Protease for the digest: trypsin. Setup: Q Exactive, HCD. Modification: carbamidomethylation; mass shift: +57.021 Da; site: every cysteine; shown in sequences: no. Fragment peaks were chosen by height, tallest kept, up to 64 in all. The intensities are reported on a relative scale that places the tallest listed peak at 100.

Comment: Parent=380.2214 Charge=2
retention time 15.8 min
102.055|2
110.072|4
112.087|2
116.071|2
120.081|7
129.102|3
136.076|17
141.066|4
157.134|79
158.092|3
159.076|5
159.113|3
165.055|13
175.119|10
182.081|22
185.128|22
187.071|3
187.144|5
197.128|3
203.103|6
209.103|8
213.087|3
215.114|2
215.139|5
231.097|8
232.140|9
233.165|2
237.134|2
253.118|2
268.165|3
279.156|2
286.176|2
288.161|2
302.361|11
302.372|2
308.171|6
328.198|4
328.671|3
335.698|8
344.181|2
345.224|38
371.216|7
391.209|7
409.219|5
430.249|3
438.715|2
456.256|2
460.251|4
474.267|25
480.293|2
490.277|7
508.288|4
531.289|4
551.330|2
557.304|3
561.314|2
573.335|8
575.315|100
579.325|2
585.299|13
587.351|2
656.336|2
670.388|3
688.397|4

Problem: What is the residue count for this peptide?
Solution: Number of residues: 7.

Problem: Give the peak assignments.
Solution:
102.06,imm(E)
112.09,imm(R-NH3)
157.13,a2
158.09,y1-NH3
175.12,y1
185.13,b2
187.14,internal LT-CO
197.13,internal LT-H2O
203.10,internal TE-CO
213.09,internal TE-H2O
215.11,y2-NH3
215.14,internal LT
231.10,internal TE
232.14,y2
268.17,b3-H2O
279.16,y5-H2O^2
286.18,b3
288.16,y5^2
328.20,y3-NH3
335.70,y6-H2O^2
344.18,internal LTE
345.22,y3
371.22,p-H2O^2
456.26,y4-H2O
474.27,y4
557.30,y5-H2O
575.32,y5
670.39,y6-H2O
688.40,y6

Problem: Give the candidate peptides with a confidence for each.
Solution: ALTELGR
Estimated confidence: confident, 99%